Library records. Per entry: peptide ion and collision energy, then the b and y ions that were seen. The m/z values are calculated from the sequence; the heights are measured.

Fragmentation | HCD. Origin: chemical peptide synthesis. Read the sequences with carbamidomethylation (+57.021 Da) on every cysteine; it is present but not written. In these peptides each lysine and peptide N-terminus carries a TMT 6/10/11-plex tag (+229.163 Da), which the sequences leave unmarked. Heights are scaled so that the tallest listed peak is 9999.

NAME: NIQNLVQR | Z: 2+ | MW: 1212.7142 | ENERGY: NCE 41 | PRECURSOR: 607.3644
        mass    Rel. Int.   Annotation
======================================
      175.12         6401           y1
      303.18         1400           y2
      344.21         5400           b1
      402.25          800           y3
      457.30         3798           b2
      515.33          700           y4
      585.36         4799           b3
      629.37         1200           y5
      699.40         9999           b4
      757.43         1600           y6
      812.48         4099           b5
      870.52         1500           y7
      911.55         1100           b6
END

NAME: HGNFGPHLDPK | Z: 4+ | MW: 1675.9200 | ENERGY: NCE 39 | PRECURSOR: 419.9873
        mass    Rel. Int.   Annotation
======================================
      184.12         3501        b1^2+
      212.63          400        b2^2+
      237.17         1400        y2^2+
      269.65         1999        b3^2+
      326.17          100        b7^3+
      343.18          800        b4^2+
      367.23         1200           b1
      371.70         3100        b5^2+
      376.28         3798           y1
      402.21          200        b9^3+
      419.75          400        y5^2+
      420.22          500        b6^2+
      424.25          900           b2
      468.28          200        y6^2+
      473.33         9999           y2
      488.75          400        b7^2+
      496.79          100        y7^2+
      538.29         1600           b3
      588.36          700           y3
      602.81          100        b9^2+
      685.36          300           b4
      701.44          300           y4
      742.38         1800           b5
END

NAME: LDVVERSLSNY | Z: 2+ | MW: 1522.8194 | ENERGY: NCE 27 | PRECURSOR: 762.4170
        mass    Rel. Int.   Annotation
======================================
      182.08          200           y1
      296.12         1000           y2
      343.25         2900           b1
      383.16          600           y3
      458.28         9999           b2
      471.28         1500        b6^2+
      514.80         1200        b7^2+
      557.35         2300           b3
      571.34         1600        b8^2+
      614.86         1500        b9^2+
      656.42         1899           b4
      671.88         6601       b10^2+
      739.37         3100           y6
      785.46         3000           b5
      868.42          700           y7
      941.56          300           b6
      967.48         1500           y8
     1066.55         6401           y9
     1141.68          500           b8
     1181.58         3200          y10
     1228.71          400           b9
END

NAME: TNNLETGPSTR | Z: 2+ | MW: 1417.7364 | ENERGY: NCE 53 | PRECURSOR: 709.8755
        mass    Rel. Int.   Annotation
======================================
      175.12         8998           y1
      259.14         3100        y5^2+
      276.17         1700           y2
      331.22         3899           b1
      363.20          300           y3
      445.26         5297           b2
      460.25         1200           y4
      517.27         1700           y5
      559.30         9999           b3
      618.32         1700           y6
      672.39         2199           b4
      747.36          300           y7
      801.43         1400           b5
      860.45          200           y8
      902.48          200           b6
      959.50          200           b7
END

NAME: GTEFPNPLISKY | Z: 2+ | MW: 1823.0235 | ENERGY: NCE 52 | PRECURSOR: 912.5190
        mass    Rel. Int.   Annotation
======================================
      287.19         3401           b1
      388.24         5097           b2
      517.28         9999           b3
      539.34          600           y2
      626.37          800           y3
      664.35         3000           b4
      739.46          300           y4
      761.40          300           b5
      875.45         1200           b6
      949.59          100           y6
END